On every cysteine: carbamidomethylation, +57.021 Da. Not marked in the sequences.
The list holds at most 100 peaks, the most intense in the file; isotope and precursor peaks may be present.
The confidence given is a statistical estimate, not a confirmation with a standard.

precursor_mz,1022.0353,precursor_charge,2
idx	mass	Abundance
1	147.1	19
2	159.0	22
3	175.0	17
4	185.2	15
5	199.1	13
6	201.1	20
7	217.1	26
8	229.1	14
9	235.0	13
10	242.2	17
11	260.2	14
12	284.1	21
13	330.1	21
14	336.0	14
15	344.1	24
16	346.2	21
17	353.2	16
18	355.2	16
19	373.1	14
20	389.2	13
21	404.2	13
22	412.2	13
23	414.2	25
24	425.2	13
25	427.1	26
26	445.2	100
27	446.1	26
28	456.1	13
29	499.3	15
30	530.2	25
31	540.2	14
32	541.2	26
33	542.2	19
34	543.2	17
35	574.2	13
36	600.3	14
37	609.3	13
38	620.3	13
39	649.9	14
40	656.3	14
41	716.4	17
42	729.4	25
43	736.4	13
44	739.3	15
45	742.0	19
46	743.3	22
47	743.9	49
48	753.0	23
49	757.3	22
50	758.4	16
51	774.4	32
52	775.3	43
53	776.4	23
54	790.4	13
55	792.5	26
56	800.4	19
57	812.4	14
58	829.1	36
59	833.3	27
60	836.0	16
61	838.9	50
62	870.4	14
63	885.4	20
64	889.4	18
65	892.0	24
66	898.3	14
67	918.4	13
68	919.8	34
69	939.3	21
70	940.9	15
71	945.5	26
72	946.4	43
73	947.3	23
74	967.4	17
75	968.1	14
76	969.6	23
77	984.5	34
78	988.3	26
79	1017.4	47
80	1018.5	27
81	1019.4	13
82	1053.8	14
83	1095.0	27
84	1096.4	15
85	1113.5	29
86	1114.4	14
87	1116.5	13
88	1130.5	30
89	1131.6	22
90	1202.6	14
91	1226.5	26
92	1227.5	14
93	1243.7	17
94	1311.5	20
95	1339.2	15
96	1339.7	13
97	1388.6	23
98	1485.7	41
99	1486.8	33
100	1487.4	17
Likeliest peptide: TDLDLPWEQTDKVELLK (0.99)
Share of listed intensity explained: 26%
Species: Trichodesmium erythraeum
Neutral mass: 2042.056 Da
Order not fixed by the main ion series: T1-D2, E8-Q9, T10-D11, K12-E14
Fragment matches: 147.1 y1 | 159.0 immonium W | 199.1 b2-H2O | 217.1 b2 | 242.2 y2-H2O | 260.2 y2 | 330.1 b3 | 355.2 y3-H2O | 373.1 y3 | 427.1 b4-H2O | 445.2 b4 | 446.1 b4 isotope | 530.2 a5 | 540.2 b5-H2O | 729.4 y6 | 743.9 y12++ | 945.5 y8 | 1202.6 y10 | 1388.6 y11 | 1485.7 y12 | 1486.8 y12 isotope

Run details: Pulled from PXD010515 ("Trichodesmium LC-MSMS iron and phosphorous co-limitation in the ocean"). The sample was sourced from Trichodesmium erythraeum IMS101. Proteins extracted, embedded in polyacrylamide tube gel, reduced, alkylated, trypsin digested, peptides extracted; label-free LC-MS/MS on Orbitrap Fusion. Experimental condition: strain: IMS101. The peptides come from proteins digested with trypsin. The peptides were measured on Orbitrap Fusion. MS2 resolution: low (0.5 m/z tolerance).